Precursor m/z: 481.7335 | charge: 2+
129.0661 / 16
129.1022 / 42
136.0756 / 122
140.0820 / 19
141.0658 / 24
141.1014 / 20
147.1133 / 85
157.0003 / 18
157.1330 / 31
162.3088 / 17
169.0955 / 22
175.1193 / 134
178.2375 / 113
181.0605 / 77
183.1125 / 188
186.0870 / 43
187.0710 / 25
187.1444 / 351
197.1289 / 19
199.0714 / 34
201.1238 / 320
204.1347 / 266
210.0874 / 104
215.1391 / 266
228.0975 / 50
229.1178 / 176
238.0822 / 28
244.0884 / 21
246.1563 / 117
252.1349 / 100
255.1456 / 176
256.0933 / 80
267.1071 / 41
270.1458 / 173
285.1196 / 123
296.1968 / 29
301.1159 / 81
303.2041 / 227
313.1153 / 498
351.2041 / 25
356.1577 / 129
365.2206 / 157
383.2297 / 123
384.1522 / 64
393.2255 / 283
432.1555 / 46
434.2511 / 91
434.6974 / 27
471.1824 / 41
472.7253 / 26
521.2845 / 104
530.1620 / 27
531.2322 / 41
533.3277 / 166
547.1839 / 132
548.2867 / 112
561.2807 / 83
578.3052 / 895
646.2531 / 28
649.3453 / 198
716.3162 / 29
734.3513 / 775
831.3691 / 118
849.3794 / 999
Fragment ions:
* 849.3794 = y8
* 734.3513 = y7
* 201.1238 = a2
* 204.1347 = y2
* 303.2041 = y3
* 229.1178 = b2
* 831.3691 = y8-H2O
* 548.2867 = y5
* 147.1133 = y1
* 301.1159 = internal GEN
* 432.1555 = internal GENM
* 129.1022 = y1-H2O
* 472.7253 = parent-H2O²⁺
Peptide call: LDGENMVGK
Probability correct: 99%
Also possible: none close
Elemental formula: C39H67N11O15S | Mass error: -1.5 ppm | Intensity explained: 36% | Bond coverage: 6 of 8 | Observed mass: 961.452 Da

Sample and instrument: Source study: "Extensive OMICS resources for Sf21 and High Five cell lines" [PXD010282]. The study's record names Spodoptera frugiperda and Trichoplusia ni. Recorded for this sample: strain: High Five; material: cells; extract: tryptic peptides, high pH reversed-phase prefractionated; method: MaxQuant Andromeda peak list, HCD FTMS. Digestion was done with trypsin. Peaks come from MaxQuant's processed lists, in which most multiply charged fragments are given as 1+.